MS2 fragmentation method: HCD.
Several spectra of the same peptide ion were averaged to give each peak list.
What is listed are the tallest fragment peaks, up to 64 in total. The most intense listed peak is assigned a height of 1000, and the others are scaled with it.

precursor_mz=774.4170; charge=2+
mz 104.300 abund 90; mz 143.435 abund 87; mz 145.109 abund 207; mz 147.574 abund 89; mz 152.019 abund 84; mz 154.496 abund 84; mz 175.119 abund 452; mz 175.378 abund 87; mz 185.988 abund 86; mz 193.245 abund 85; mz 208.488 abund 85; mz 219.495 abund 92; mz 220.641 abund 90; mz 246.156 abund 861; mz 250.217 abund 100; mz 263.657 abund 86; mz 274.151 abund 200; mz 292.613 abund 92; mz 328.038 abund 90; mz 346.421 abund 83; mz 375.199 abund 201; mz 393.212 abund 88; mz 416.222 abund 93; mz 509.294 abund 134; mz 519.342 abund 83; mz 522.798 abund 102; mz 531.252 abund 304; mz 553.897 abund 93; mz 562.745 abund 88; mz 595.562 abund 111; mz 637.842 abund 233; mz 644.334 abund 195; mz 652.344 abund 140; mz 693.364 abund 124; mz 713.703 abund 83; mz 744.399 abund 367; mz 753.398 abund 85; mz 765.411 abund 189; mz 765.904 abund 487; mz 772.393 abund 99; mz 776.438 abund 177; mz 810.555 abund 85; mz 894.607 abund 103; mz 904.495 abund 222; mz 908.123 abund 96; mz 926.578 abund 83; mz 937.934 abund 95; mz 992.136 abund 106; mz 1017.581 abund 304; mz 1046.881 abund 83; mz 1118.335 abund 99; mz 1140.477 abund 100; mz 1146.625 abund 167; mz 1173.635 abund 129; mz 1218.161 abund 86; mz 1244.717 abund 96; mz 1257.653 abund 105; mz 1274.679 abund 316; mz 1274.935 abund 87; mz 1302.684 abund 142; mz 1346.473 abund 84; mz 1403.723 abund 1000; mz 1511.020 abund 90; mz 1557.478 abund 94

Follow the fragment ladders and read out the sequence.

Precursor record: m/z 774.4170 | charge 2+ | neutral mass 1546.819 Da.

y ladder as read from the C-terminus, with water plus a proton (19.018) as the base:
y1 175.119: +156.101 = R
y2 246.156: +71.037 = A
y3 375.199: +129.043 = E
y5 776.438: +401.239 = a gap consistent with E + K(+144.10)
y6 904.495: +128.057 = Q
y7 1017.581: +113.086 = L/I
y8 1146.625: +129.044 = E
y9 1274.679: +128.054 = Q
Last y ion to whole peptide (MH+): 273.15 = E with the terminal +144.10

b ions read from the N-terminal end; the starting point is a proton (1.007):
b1 274.151: +273.144 = E with the terminal +144.10
b3 531.252: +257.101 = a gap consistent with A + W, or E + Q
b4 644.334: +113.082 = L/I
b5 772.393: +128.059 = Q
b7 1173.635: +401.242 = a gap consistent with E + K(+144.10)
b8 1302.684: +129.049 = E
From the last b ion to the whole peptide (MH+ - H2O): 227.13 = a gap consistent with A + R, or L/I + N, or Q + V

Putting the steps together: (itraq4)-EQELQ[401.242]EAR. This is not a full sequence. L stands for leucine or isoleucine, which have the same mass.

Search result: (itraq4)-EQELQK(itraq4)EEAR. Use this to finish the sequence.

The gap of 401.242 is K(itraq4)E, calculated 401.240.
Calculated mass 1546.819 Da; observed 1546.819 Da.

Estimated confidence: firm, 99%
Annotation: {"cleaved tag": 145.109, "y1": 175.119, "y2": 246.156, "b1": 274.151, "y3": 375.199, "y7(2+)": 509.294, "b6(2+)": 522.798, "b3": 531.252, "y9(2+)": 637.842, "b4": 644.334, "a5": 744.399, "parent-H2O(2+)": 765.411, "parent-NH3(2+)": 765.904, "b5": 772.393, "y5": 776.438, "y6": 904.495, "y7": 1017.581, "y8": 1146.625, "b7": 1173.635, "y9-NH3": 1257.653, "y9": 1274.679, "b8": 1302.684}